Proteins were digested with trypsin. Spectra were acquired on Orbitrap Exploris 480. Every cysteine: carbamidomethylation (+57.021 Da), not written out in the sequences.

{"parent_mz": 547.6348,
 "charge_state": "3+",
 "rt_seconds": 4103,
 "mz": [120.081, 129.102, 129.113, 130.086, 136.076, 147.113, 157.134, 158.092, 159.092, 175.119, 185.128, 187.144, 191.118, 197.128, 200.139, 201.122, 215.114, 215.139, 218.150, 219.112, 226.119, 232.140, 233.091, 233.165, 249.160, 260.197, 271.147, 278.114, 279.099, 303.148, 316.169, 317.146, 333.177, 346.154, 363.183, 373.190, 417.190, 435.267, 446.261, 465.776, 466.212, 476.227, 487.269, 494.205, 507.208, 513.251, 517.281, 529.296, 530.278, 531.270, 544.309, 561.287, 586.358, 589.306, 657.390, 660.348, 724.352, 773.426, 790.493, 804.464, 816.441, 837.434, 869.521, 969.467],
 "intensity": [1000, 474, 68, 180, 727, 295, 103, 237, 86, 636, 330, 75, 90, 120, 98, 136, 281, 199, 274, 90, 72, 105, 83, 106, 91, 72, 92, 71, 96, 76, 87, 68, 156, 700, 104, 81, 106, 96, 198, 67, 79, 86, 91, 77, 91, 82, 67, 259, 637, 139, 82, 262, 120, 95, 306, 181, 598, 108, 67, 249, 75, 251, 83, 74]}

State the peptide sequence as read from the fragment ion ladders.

The precursor m/z of 547.6348 at charge 3+ translates to a neutral mass of 1639.883 Da.

y ions, from the C-terminus, starting at water plus a proton (19.018):
y1 147.113: +128.095 = K
y2 218.150: +71.037 = A
y3 333.177: +115.027 = D
y4 446.261: +113.084 = L/I
y5 561.287: +115.026 = D
y6 724.352: +163.065 = Y
y7 837.434: +113.082 = L/I
Difference between MH+ and the last y ion: 803.46 = a gap, left open

From a start of one proton (1.007), the b ions read from the N-terminal end:
b? 586.358: +585.351 = a gap, left open
b? 657.390: +71.032 = A
b? 804.464: +147.074 = F

Together the steps give [gap 585.351]AFLYDLDAK, with each open stretch written as its mass. I and L are not distinguished.

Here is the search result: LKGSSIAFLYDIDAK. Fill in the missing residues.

- LKGSSI: calculated 585.349, observed 585.351
Calculated mass 1639.882 Da; observed 1639.883 Da.

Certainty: 0.99
Fragment assignments: [(120.081, "F immonium"), (136.076, "Y immonium"), (724.352, "y6"), (129.102, "y1-H2O"), (657.390, "b7"), (147.113, "y1"), (218.150, "y2"), (561.287, "y5"), (837.434, "y7"), (804.464, "b8"), (446.261, "y4"), (130.086, "y1-NH3"), (333.177, "y3"), (201.122, "y2-NH3"), (586.358, "b6"), (200.139, "y2-H2O"), (507.208, "int(YDID)")]